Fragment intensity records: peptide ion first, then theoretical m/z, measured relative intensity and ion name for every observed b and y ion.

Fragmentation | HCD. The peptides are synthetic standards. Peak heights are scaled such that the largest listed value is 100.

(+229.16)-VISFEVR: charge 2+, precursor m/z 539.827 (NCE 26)
mass 175.119; relInt 15; annotation y1
mass 274.187; relInt 94; annotation y2
mass 329.239; relInt 9; annotation b1
mass 442.323; relInt 5; annotation b2
mass 529.355; relInt 2; annotation b3
mass 637.330; relInt 2; annotation y5
mass 676.423; relInt 4; annotation b4
mass 750.414; relInt 12; annotation y6
mass 805.466; relInt 100; annotation b5
mass 904.534; relInt 14; annotation b6

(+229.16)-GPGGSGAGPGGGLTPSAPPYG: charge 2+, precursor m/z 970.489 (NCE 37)
mass 239.103; relInt 10; annotation y2
mass 287.192; relInt 4; annotation b1
mass 336.155; relInt 41; annotation y3
mass 433.208; relInt 100; annotation y4
mass 441.266; relInt 2; annotation b3
mass 498.287; relInt 3; annotation b4
mass 504.245; relInt 2; annotation y5
mass 585.319; relInt 5; annotation b5
mass 642.341; relInt 5; annotation b6
mass 688.330; relInt 2; annotation y7
mass 713.378; relInt 12; annotation b7
mass 770.399; relInt 15; annotation b8
mass 924.474; relInt 3; annotation b10
mass 981.495; relInt 4; annotation b11
mass 1038.517; relInt 9; annotation b12
mass 1151.601; relInt 9; annotation b13
mass 1252.648; relInt 10; annotation b14
mass 1436.733; relInt 5; annotation b16
mass 1507.770; relInt 2; annotation b17

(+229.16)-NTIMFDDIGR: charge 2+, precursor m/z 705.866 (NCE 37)
mass 175.119; relInt 36; annotation y1
mass 232.140; relInt 10; annotation y2
mass 344.213; relInt 23; annotation b1
mass 345.224; relInt 100; annotation y3
mass 445.261; relInt 33; annotation b2
mass 460.251; relInt 37; annotation y4
mass 558.345; relInt 31; annotation b3
mass 575.278; relInt 3; annotation y5
mass 689.385; relInt 25; annotation b4
mass 722.347; relInt 5; annotation y6
mass 836.454; relInt 5; annotation b5
mass 853.387; relInt 8; annotation y7
mass 951.481; relInt 12; annotation b6
mass 966.471; relInt 5; annotation y8
mass 1066.508; relInt 28; annotation b7
mass 1067.519; relInt 21; annotation y9

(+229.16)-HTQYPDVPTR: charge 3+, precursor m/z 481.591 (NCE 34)
mass 175.119; relInt 15; annotation y1
mass 184.118; relInt 2; annotation b1^2+
mass 187.113; relInt 1; annotation y3^2+
mass 234.642; relInt 6; annotation b2^2+
mass 276.167; relInt 6; annotation y2
mass 298.671; relInt 56; annotation b3^2+
mass 342.687; relInt 35; annotation y6^2+
mass 367.229; relInt 28; annotation b1
mass 373.219; relInt 44; annotation y3
mass 380.203; relInt 8; annotation b4^2+
mass 468.277; relInt 30; annotation b2
mass 472.288; relInt 99; annotation y4
mass 486.243; relInt 3; annotation b6^2+
mass 587.315; relInt 34; annotation y5
mass 596.335; relInt 64; annotation b3
mass 684.367; relInt 100; annotation y6
mass 759.399; relInt 17; annotation b4
mass 847.431; relInt 13; annotation y7
mass 971.478; relInt 3; annotation b6

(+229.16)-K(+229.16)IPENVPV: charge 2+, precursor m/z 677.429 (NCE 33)
mass 215.139; relInt 64; annotation y2
mass 314.207; relInt 2; annotation y3
mass 463.807; relInt 12; annotation b4^2+
mass 520.829; relInt 100; annotation b5^2+
mass 570.363; relInt 71; annotation b6^2+
mass 587.428; relInt 7; annotation b1
mass 618.889; relInt 3; annotation b7^2+
mass 700.512; relInt 8; annotation b2
mass 926.608; relInt 1; annotation b4
mass 1040.651; relInt 8; annotation b5
mass 1139.719; relInt 8; annotation b6

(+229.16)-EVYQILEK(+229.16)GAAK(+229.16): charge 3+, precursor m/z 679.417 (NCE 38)
mass 359.213; relInt 100; annotation b1
mass 376.276; relInt 49; annotation y1
mass 447.313; relInt 36; annotation y2
mass 458.281; relInt 78; annotation b2
mass 466.818; relInt 58; annotation y5^2+
mass 518.350; relInt 16; annotation y3
mass 531.340; relInt 35; annotation y6^2+
mass 575.371; relInt 87; annotation y4
mass 587.882; relInt 49; annotation y7^2+
mass 621.345; relInt 49; annotation b3
mass 644.424; relInt 34; annotation y8^2+
mass 708.453; relInt 27; annotation y9^2+
mass 731.440; relInt 37; annotation b8^2+
mass 749.403; relInt 86; annotation b4
mass 759.950; relInt 21; annotation b9^2+
mass 789.985; relInt 65; annotation y10^2+
mass 795.469; relInt 22; annotation b10^2+
mass 830.987; relInt 16; annotation b11^2+
mass 839.519; relInt 45; annotation y11^2+
mass 862.487; relInt 54; annotation b5
mass 975.571; relInt 27; annotation b6
mass 1061.672; relInt 21; annotation y6
mass 1104.614; relInt 23; annotation b7
mass 1174.756; relInt 20; annotation y7

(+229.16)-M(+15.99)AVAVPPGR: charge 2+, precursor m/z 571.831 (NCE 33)
mass 175.119; relInt 100; annotation y1
mass 329.193; relInt 7; annotation y3
mass 377.206; relInt 24; annotation b1
mass 426.246; relInt 86; annotation y4
mass 448.243; relInt 17; annotation b2
mass 525.314; relInt 14; annotation y5
mass 547.311; relInt 24; annotation b3
mass 596.352; relInt 40; annotation y6
mass 618.348; relInt 34; annotation b4
mass 695.420; relInt 26; annotation y7
mass 717.417; relInt 84; annotation b5
mass 766.457; relInt 50; annotation y8
mass 968.544; relInt 9; annotation b8

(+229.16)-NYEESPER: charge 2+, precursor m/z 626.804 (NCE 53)
mass 175.119; relInt 100; annotation y1
mass 304.162; relInt 3; annotation y2
mass 344.213; relInt 53; annotation b1
mass 401.214; relInt 17; annotation y3
mass 488.246; relInt 19; annotation y4
mass 507.276; relInt 29; annotation b2
mass 617.289; relInt 4; annotation y5
mass 636.319; relInt 38; annotation b3
mass 765.362; relInt 18; annotation b4
mass 852.394; relInt 4; annotation b5

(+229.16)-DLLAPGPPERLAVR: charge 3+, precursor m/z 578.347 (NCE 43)
mass 175.119; relInt 88; annotation y1
mass 274.187; relInt 5; annotation y2
mass 307.708; relInt 11; annotation y5^2+
mass 345.197; relInt 81; annotation b1
mass 420.756; relInt 3; annotation y7^2+
mass 458.281; relInt 100; annotation b2
mass 469.283; relInt 13; annotation y8^2+
mass 497.793; relInt 4; annotation y9^2+
mass 546.320; relInt 38; annotation y10^2+
mass 571.365; relInt 100; annotation b3
mass 581.838; relInt 14; annotation y11^2+
mass 614.410; relInt 12; annotation y5
mass 638.367; relInt 17; annotation b10^2+
mass 642.402; relInt 76; annotation b4
mass 694.922; relInt 25; annotation y13^2+
mass 730.427; relInt 8; annotation b12^2+
mass 739.455; relInt 5; annotation b5
mass 779.961; relInt 3; annotation b13^2+
mass 796.477; relInt 21; annotation b6
mass 840.505; relInt 3; annotation y7
mass 937.558; relInt 2; annotation y8
mass 994.579; relInt 2; annotation y9
mass 1091.632; relInt 8; annotation y10
mass 1162.669; relInt 2; annotation y11

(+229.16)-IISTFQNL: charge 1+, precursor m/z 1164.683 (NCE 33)
mass 343.254; relInt 100; annotation b1
mass 374.203; relInt 3; annotation y3
mass 456.338; relInt 79; annotation b2
mass 543.370; relInt 45; annotation b3
mass 644.418; relInt 43; annotation b4
mass 791.486; relInt 23; annotation b5
mass 919.545; relInt 13; annotation b6
mass 1033.588; relInt 6; annotation b7

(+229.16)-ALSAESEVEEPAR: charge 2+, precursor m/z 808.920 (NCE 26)
mass 175.119; relInt 26; annotation y1
mass 301.207; relInt 59; annotation b1
mass 343.209; relInt 100; annotation y3
mass 414.291; relInt 49; annotation b2
mass 472.251; relInt 83; annotation y4
mass 501.323; relInt 24; annotation b3
mass 572.361; relInt 14; annotation b4
mass 601.294; relInt 7; annotation y5
mass 700.362; relInt 28; annotation y6
mass 701.403; relInt 40; annotation b5
mass 788.435; relInt 17; annotation b6
mass 829.405; relInt 7; annotation y7
mass 916.437; relInt 40; annotation y8
mass 917.478; relInt 54; annotation b7
mass 1016.546; relInt 22; annotation b8
mass 1045.480; relInt 17; annotation y9
mass 1116.517; relInt 24; annotation y10
mass 1145.589; relInt 74; annotation b9
mass 1203.549; relInt 55; annotation y11
mass 1274.631; relInt 96; annotation b10
mass 1316.633; relInt 47; annotation y12
mass 1442.721; relInt 16; annotation b12

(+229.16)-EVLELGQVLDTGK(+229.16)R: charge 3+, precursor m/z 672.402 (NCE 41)
mass 175.119; relInt 22; annotation y1
mass 295.203; relInt 4; annotation y3^2+
mass 345.727; relInt 100; annotation y4^2+
mass 359.213; relInt 52; annotation b1
mass 403.240; relInt 4; annotation y5^2+
mass 458.281; relInt 41; annotation b2
mass 459.782; relInt 5; annotation y6^2+
mass 509.316; relInt 4; annotation y7^2+
mass 571.365; relInt 36; annotation b3
mass 589.398; relInt 4; annotation y3
mass 601.856; relInt 8; annotation y9^2+
mass 658.398; relInt 15; annotation y10^2+
mass 690.446; relInt 30; annotation y4
mass 700.408; relInt 78; annotation b4
mass 722.920; relInt 6; annotation y11^2+
mass 779.462; relInt 9; annotation y12^2+
mass 805.473; relInt 10; annotation y5
mass 813.492; relInt 20; annotation b5
mass 828.996; relInt 7; annotation y13^2+
mass 870.513; relInt 20; annotation b6
mass 918.557; relInt 12; annotation y6
mass 921.043; relInt 6; annotation b13^2+
mass 998.572; relInt 17; annotation b7
mass 1017.625; relInt 7; annotation y7
mass 1097.640; relInt 5; annotation b8
mass 1145.684; relInt 2; annotation y8
mass 1202.705; relInt 12; annotation y9
mass 1210.724; relInt 1; annotation b9
mass 1315.790; relInt 6; annotation y10
mass 1325.751; relInt 5; annotation b10
mass 1444.832; relInt 4; annotation y11
mass 1557.916; relInt 2; annotation y12

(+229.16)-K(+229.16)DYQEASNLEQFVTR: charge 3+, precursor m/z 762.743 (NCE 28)
mass 175.119; relInt 17; annotation y1
mass 276.167; relInt 6; annotation y2
mass 294.218; relInt 4; annotation b1^2+
mass 351.731; relInt 100; annotation b2^2+
mass 375.235; relInt 4; annotation y3
mass 433.263; relInt 15; annotation b3^2+
mass 497.292; relInt 29; annotation b4^2+
mass 522.303; relInt 6; annotation y4
mass 561.813; relInt 56; annotation b5^2+
mass 587.428; relInt 2; annotation b1
mass 597.332; relInt 39; annotation b6^2+
mass 640.848; relInt 19; annotation b7^2+
mass 650.362; relInt 19; annotation y5
mass 697.869; relInt 38; annotation b8^2+
mass 702.455; relInt 2; annotation b2
mass 754.411; relInt 26; annotation b9^2+
mass 779.405; relInt 17; annotation y6
mass 818.933; relInt 25; annotation b10^2+
mass 882.962; relInt 15; annotation b11^2+
mass 892.489; relInt 7; annotation y7
mass 956.496; relInt 4; annotation b12^2+
mass 1006.030; relInt 4; annotation b13^2+
mass 1006.532; relInt 9; annotation y8
mass 1056.554; relInt 4; annotation b14^2+
mass 1093.564; relInt 10; annotation y9
mass 1164.601; relInt 7; annotation y10
mass 1293.643; relInt 4; annotation y11

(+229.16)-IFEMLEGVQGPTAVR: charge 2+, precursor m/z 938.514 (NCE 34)
mass 175.119; relInt 37; annotation y1
mass 274.187; relInt 4; annotation y2
mass 343.254; relInt 100; annotation b1
mass 345.224; relInt 5; annotation y3
mass 490.323; relInt 30; annotation b2
mass 543.325; relInt 9; annotation y5
mass 600.346; relInt 23; annotation y6
mass 619.365; relInt 61; annotation b3
mass 728.405; relInt 17; annotation y7
mass 750.406; relInt 39; annotation b4
mass 827.473; relInt 6; annotation y8
mass 863.490; relInt 29; annotation b5
mass 884.495; relInt 64; annotation y9
mass 992.532; relInt 36; annotation b6
mass 1013.537; relInt 34; annotation y10
mass 1049.554; relInt 27; annotation b7
mass 1126.621; relInt 26; annotation y11
mass 1148.622; relInt 26; annotation b8
mass 1257.662; relInt 34; annotation y12
mass 1276.681; relInt 20; annotation b9
mass 1333.702; relInt 10; annotation b10
mass 1386.705; relInt 21; annotation y13
mass 1533.773; relInt 54; annotation y14
mass 1602.840; relInt 1; annotation b13
mass 1701.908; relInt 5; annotation b14